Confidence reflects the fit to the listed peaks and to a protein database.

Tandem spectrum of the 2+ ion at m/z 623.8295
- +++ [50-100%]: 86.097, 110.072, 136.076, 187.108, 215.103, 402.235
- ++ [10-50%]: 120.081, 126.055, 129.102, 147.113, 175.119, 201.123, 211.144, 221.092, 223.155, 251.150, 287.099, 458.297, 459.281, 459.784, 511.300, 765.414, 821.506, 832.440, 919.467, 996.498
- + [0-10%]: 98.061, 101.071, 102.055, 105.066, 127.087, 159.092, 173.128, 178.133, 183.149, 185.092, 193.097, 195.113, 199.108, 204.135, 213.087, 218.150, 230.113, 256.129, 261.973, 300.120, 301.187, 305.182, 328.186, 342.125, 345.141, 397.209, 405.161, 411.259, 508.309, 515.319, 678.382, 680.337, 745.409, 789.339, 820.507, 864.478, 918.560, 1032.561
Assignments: 86.097 (immonium L/I), 402.235 (y4+), 187.108 (a2+), 215.103 (b2+), 129.102 (y1-H2O+), 147.113 (y1+), 919.467 (y9+), 201.123 (y2-NH3+), 832.440 (y8+), 211.144 (internal IP), 405.161 (internal SSTE), 397.209 (b4-H2O+), 515.319 (y5+), 218.150 (y2+), 328.186 (b3+), 102.055 (immonium E), 256.129 (internal PSA), 185.092 (internal PS), 305.182 (y3+), 745.409 (y7+), 183.149 (internal IP-CO), 1032.561 (y10+)
Sequences that fit:
1) DVISSTEIPSAK (99%)
Molecular formula: C53H91N13O21
Monoisotopic mass: 1245.6452 Da
Precursor error: -0.6 ppm
Bond coverage: 9 of 11
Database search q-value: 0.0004
Protein's organism: Canis lupus
Observed mass: 1245.644 Da
Order not shown by the fragments: D1-V2, T6-E7

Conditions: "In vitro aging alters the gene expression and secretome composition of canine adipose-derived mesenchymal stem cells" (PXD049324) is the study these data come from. The specimen is from Canis lupus familiaris. The proteins had been digested by trypsin. Tandem mass spectra were obtained on Q Exactive Plus.